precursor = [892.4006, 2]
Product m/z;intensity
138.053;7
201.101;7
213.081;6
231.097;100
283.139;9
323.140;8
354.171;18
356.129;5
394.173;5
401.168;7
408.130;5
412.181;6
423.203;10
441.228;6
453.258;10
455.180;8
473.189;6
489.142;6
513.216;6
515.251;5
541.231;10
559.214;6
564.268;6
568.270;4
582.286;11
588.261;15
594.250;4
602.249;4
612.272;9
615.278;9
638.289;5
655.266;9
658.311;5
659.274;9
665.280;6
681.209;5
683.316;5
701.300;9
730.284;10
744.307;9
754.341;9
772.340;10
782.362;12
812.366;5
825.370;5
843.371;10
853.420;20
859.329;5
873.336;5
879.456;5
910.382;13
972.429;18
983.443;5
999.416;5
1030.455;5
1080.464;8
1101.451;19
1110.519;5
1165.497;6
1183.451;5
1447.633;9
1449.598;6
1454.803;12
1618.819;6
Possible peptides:
1. IDEDEVAAEEPNAAVPD (firm, 99%)
PTMs: none; Monoisotopic mass: 1782.7796 Da; Precursor error: +4.0 ppm; Bonds covered: 8 of 16; Organism: Homo sapiens; Observed mass: 1782.787 Da; Residues the ladder does not order: I1-D4, P11-V15, P16-D17
Fragment ions:
213.08,y2-H2O
231.10,y2
283.14,int(PNA)
354.17,int(PNAA)
401.17,int(AAEE)
412.18,int(EPNA)
455.18,b4-H2O
473.19,b4
489.14,int(DEDE)
568.27,y6-H2O
602.25,b5
683.32,y7
701.30,b6
754.34,b7-H2O
772.34,b7
812.37,y8
825.37,b8-H2O
843.37,b8
972.43,b9
1101.45,b10
1165.50,y12-NH3

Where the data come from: The sample comes from Homo sapiens. Recorded for this sample: run type: fraction series; strain: IHW09023; material: HLA-homozygous B lymphoblastoid cells; medium: RPMI with 15% fetal bovine serum and sodium pyruvate; extract: HLA-DQ-bound peptides (SPVL3 antibody affinity eluate); fraction: RP-HPLC fraction 19. Measurement was carried out with no protease digestion. Spectra were acquired on TripleTOF 5600.